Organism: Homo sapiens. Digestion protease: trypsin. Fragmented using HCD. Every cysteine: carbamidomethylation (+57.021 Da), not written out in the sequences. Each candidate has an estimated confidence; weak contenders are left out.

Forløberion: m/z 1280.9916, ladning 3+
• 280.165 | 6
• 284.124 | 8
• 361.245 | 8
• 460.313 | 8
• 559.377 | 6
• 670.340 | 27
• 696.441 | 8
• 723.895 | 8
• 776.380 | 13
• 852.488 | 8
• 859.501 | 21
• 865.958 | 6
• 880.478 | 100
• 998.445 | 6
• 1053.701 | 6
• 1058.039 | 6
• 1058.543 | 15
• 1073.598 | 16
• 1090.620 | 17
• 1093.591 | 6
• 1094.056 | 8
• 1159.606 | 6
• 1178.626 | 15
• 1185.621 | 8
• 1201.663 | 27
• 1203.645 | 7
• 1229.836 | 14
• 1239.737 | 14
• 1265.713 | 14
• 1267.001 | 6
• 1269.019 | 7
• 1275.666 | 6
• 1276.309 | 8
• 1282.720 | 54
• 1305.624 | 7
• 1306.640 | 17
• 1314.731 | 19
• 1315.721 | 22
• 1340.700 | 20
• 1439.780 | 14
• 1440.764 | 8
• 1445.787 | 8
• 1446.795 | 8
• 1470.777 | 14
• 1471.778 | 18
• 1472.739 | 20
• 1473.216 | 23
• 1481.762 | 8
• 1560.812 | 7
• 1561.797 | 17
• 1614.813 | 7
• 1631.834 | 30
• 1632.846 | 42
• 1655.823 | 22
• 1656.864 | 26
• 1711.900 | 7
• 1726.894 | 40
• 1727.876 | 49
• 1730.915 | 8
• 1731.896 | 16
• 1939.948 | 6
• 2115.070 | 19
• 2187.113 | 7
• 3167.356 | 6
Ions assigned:
| m/z | ion |
|---|---|
| 361.245 | y3 +TLK |
| 460.313 | y4 +V |
| 559.377 | y5 +V |
| 696.441 | y6 +H |
| 859.501 | y7 +Y |
| 1073.598 | y9 +DV |
| 1201.663 | y10 +Q |
| 1314.731 | y11 +L |
| 1445.787 | y12 +M |
| 1560.812 | y13 +D |
| 1631.834 | y14 +A |
| 1730.915 | y15 +V |
| 865.958 | y15^2+ |
| 2115.070 | y19 |
| 1058.039 | y19^2+ |
| 670.340 | b5 |
| 880.478 | b7 +PL |
| 1090.620 | b9 +PL |
| 1340.700 | b11 +SY |
| 1439.780 | b12 +V |
| 1655.823 | b14 +TD |
| 1726.894 | b15 +A |
| 1614.813 | y14-NH3 |
| 1472.739 | y27-NH3^2+ |
| 1727.876 | y31-NH3^2+ |
| 852.488 | a7 |
| 284.124 | internal-DAP |
| 1446.795 | y12 M+1 |
| 1632.846 | y14 M+1 |
Leading candidate: [+43.0058]-LGRWNPLPLSYVTDAPDATVADMLQDVYHVVTLK
Certainty: almost certain
Mods: carbamylation on the N-terminus; Theoretical neutral mass: 3839.9556 Da; Bonds covered: 19 of 33; Protein: DNA-binding protein SATB2 (SATB2, Q9UPW6); Residues: 120-153; Protein's organism: Homo sapiens